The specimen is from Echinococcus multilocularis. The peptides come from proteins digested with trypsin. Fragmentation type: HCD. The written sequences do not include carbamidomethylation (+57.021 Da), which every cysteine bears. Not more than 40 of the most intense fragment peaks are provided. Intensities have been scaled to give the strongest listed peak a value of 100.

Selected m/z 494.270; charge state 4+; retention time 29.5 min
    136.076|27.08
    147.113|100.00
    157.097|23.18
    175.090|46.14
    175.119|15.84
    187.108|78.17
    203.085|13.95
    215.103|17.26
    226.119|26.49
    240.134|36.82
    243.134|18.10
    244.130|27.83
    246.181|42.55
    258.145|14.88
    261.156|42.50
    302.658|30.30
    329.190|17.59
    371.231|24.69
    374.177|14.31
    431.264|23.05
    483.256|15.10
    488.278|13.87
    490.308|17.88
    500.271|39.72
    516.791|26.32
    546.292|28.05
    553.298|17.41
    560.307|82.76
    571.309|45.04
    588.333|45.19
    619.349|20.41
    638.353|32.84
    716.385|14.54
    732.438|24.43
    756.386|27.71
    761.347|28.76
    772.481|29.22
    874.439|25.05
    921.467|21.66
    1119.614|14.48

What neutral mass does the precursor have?
1973.051 Da, from (m/z − 1.00728) × 4.

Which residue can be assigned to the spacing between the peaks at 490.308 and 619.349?
The gap is 129.041, which matches glutamate (E), residue mass 129.043.

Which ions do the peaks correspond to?
147.113 y1 | 157.097 internal GV | 187.108 internal VS | 240.134 b2-H2O | 243.134 internal EL | 244.130 internal DK | 246.181 y2 | 258.145 b2 | 371.231 b3 | 374.177 internal LEM | 488.278 y8^2 | 490.308 y4 | 500.271 b4 | 516.791 y9^2 | 553.298 b5-H2O | 560.307 y10^2 | 571.309 b5 | 619.349 y5 | 638.353 y12^2 | 732.438 y6 | 756.386 b7 | 1119.614 y10

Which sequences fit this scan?
KELEAQGVSGDKLEMLVK
Confidence: 0.99
Other contenders: none close

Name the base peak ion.
At m/z 147.113 the ion is y1, which denotes the last residue (K), charge 1+.

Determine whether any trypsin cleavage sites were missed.
The chain stayed uncut after K1 and K12, which makes 2.

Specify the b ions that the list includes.
b2, b3, b4, b5 and b7.

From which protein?
Glucose-6-phosphate isomerase (PGI, A7LKP5), residues 438 to 455.